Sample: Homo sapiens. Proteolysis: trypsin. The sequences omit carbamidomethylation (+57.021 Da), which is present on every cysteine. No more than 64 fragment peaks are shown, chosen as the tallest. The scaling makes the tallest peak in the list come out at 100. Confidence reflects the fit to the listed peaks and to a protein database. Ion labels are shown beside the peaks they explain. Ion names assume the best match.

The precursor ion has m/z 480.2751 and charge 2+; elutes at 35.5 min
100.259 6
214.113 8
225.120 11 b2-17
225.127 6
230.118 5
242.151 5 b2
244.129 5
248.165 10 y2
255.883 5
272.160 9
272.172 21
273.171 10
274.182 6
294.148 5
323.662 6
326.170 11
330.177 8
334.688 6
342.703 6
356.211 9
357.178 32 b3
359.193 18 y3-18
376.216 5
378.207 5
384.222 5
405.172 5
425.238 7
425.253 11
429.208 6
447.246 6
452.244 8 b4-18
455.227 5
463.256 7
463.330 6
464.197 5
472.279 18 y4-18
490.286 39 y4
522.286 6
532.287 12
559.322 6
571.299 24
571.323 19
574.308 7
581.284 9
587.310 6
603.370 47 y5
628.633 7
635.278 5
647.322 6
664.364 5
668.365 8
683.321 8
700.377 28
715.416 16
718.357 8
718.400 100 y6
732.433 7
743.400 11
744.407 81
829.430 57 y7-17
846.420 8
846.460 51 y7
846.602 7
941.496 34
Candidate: LQDLLETK (confidence 99%)
Modified residues: none
Calculated monoisotopic mass: 958.5335 Da
Intensity explained: 42%
Bond coverage: 5 of 7
Taxon: Homo sapiens